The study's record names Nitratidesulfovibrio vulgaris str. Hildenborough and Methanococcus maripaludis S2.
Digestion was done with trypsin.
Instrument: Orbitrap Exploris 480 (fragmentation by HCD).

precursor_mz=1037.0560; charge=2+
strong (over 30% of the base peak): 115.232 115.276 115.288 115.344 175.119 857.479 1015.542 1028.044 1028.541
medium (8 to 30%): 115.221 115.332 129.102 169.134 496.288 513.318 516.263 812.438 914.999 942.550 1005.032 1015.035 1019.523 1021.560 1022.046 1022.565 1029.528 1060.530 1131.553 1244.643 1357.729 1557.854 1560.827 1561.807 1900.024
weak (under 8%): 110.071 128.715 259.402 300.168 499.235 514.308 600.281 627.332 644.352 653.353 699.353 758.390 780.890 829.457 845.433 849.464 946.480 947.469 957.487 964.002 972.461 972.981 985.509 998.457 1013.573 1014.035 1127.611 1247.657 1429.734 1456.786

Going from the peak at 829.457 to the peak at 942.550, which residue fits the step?
Gap of 113.093 observed, consistent with residue mass 113.084 for leucine or isoleucine (L/I).

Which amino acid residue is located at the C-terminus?
Arginine (R).

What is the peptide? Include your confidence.
1. LMDRTVLIANTSNMPVAAR | secure

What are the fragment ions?
175.119 y1, 513.318 y5, 644.352 y6, 758.390 y7, 845.433 y8, 946.480 y9, 1060.530 y10, 1131.553 y11, 1244.643 y12, 1357.729 y13, 1456.786 y14, 1557.854 y15, 857.479 y16++, 914.999 y17++, 516.263 b4, 829.457 b7, 942.550 b8, 1013.573 b9, 1127.611 b10, 1429.734 b13, 780.890 b14++, 300.168 y3-NH3, 496.288 y5-NH3, 627.332 y6-NH3, 499.235 b4-NH3, 600.281 b5-NH3, 699.353 b6-NH3, 812.438 b7-NH3, 1028.044 precursor-H2O++, 1028.541 precursor-NH3++

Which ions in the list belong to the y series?
y1, y5, y6, y7, y8, y9, y10, y11, y12, y13, y14, y15, y16 and y17.

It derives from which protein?
A-type ATP synthase subunit A (atpA, Q6LYE7, Methanococcus maripaludis), residues 285 to 303.

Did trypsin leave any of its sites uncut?
Yes, 1: after R4.

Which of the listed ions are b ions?
b4, b7, b8, b9, b10, b13 and b14.